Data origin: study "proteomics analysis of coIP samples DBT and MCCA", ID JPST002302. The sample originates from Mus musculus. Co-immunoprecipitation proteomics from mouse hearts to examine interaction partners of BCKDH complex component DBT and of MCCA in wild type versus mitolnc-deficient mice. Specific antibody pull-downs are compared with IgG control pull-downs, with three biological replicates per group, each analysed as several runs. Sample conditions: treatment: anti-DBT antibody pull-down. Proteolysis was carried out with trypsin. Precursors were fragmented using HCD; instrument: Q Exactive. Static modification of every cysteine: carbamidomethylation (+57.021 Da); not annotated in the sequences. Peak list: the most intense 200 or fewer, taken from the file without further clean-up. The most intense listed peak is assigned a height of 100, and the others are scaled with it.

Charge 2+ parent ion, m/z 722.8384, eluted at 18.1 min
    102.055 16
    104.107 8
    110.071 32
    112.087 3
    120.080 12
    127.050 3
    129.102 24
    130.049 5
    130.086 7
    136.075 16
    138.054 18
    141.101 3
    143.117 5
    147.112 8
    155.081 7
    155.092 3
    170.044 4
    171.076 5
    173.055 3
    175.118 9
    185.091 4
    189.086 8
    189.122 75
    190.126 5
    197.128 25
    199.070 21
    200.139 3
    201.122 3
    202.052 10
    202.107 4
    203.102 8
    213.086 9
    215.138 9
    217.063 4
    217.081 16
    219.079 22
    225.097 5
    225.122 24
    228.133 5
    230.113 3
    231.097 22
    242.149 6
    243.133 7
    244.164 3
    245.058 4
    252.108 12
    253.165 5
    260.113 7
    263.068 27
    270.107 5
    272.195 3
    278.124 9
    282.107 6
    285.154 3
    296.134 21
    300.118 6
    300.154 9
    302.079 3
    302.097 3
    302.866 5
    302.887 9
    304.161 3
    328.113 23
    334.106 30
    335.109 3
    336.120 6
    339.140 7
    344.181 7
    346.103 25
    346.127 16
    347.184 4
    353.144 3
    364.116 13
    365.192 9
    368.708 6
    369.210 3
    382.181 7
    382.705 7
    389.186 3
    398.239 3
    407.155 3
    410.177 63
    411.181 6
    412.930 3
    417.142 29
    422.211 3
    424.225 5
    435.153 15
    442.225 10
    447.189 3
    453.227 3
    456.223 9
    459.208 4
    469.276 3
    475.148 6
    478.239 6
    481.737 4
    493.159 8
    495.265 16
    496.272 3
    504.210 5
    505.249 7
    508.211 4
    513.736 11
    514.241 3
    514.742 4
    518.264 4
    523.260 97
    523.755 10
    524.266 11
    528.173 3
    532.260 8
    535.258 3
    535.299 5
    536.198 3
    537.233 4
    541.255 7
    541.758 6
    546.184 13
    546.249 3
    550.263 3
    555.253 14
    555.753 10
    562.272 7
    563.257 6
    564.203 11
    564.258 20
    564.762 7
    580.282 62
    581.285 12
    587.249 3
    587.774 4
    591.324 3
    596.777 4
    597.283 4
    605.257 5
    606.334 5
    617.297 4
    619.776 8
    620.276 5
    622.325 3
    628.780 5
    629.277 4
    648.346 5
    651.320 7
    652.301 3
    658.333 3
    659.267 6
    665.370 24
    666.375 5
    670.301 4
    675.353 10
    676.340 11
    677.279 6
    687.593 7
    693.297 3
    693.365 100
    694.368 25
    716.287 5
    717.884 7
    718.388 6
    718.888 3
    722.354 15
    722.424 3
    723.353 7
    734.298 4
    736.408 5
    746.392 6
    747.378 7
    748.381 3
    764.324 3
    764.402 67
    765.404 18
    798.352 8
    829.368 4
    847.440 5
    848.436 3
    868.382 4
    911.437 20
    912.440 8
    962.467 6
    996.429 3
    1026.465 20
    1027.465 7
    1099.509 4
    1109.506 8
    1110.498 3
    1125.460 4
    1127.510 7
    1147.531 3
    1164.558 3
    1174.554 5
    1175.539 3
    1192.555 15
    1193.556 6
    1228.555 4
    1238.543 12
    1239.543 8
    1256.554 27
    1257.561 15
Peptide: ASHNIGIAM[Oxidation]DTELG
Estimated confidence: 99%
PTMs: oxidation on M9
Molecular formula: C59H97N17O23S
Calculated monoisotopic mass: 1443.6664 Da
Precursor mass error: -2.9 ppm
Matched intensity: 68%
Bonds covered: 10 of 13
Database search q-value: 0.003
Protein match: Lipoamide acyltransferase component of branched-chain alpha-keto acid dehydrogenase complex, mitochondrial (Dbt, P53395)
Protein positions: 340-353
Taxon: Mus musculus
Neutral mass: 1443.662 Da
Cleavage: one end was not made by the enzyme
Stretches of unproven order: A1-H3, L13-G14
Annotation: 102.055 [Imm-E], 110.071 [Imm-H], 189.086 [int(DT-CO)], 189.122 [y2], 190.126 [y2 isotope], 199.070 [int(DT-H2O)], 200.139 [int(NI-CO)], 203.102 [int(TE-CO)], 213.086 [int(TE-H2O)], 215.138 [int(EL-CO)], 217.081 [int(DT)], 219.079 [int(AM[Oxidation])], 225.097 [int(SH)], 225.122 [int(EL-H2O)], 228.133 [int(NI)], 231.097 [int(TE)], 242.149 [int(GIA)], 243.133 [int(EL)], 252.108 [int(HN)], 263.068 [int(M[Oxidation]D)], 278.124 [b3-H2O], 285.154 [int(NIG)], 296.134 [b3], 300.154 [y3-H2O], 334.106 [int(AM[Oxidation]D)], 335.109 [int(AM[Oxidation]D) isotope], 339.140 [int(SHN)], 344.181 [int(TEL)], 346.103 [int(M[Oxidation]DT-H2O)], 347.184 [b7²⁺], 364.116 [int(M[Oxidation]DT)], 365.192 [int(HNI)], 382.181 [a4], 382.705 [b8²⁺], 389.186 [int(GIAM[Oxidation])], 398.239 [int(NIGI)], 410.177 [b4], 411.181 [b4 isotope], 422.211 [int(HNIG)], 435.153 [int(AM[Oxidation]DT)], 447.189 [int(IAM[Oxidation]D)], 456.223 [b9²⁺], 459.208 [int(DTEL)], 493.159 [int(M[Oxidation]DTE)], 495.265 [a5], 496.272 [a5 isotope], 505.249 [b5-H2O], 513.736 [b10²⁺], 514.241 [b10²⁺ isotope], 514.742 [b10²⁺ 2nd isotope], 523.260 [b5], 524.266 [b5 isotope], 555.253 [b11-H2O²⁺], 555.753 [b11-H2O²⁺ isotope], 562.272 [b6-H2O], 563.257 [b6-NH3], 564.258 [b11²⁺], 564.762 [b11²⁺ isotope], 580.282 [b6], 581.285 [b6 isotope], 619.776 [b12-H2O²⁺], 620.276 [b12-H2O²⁺ isotope], 628.780 [b12²⁺], 629.277 [b12²⁺ isotope], 665.370 [a7], 666.375 [a7 isotope], 675.353 [b7-H2O], 676.340 [b7-NH3], 693.365 [b7], 694.368 [b7 isotope], 734.298 [y7-H2O], 736.408 [a8], 746.392 [b8-H2O], 747.378 [b8-NH3], 748.381 [b8-NH3 isotope], 764.402 [b8], 765.404 [b8 isotope], 847.440 [b9-CH4SO], 848.436 [b9-CH4SO isotope], 911.437 [b9], 912.440 [b9 isotope], 962.467 [b10-CH4SO], 1026.465 [b10], 1027.465 [b10 isotope], 1099.509 [a11], 1109.506 [b11-H2O], 1127.510 [b11], 1192.555 [b12-CH4SO], 1193.556 [b12-CH4SO isotope], 1228.555 [a12], 1238.543 [b12-H2O], 1239.543 [b12-H2O isotope], 1256.554 [b12], 1257.561 [b12 isotope]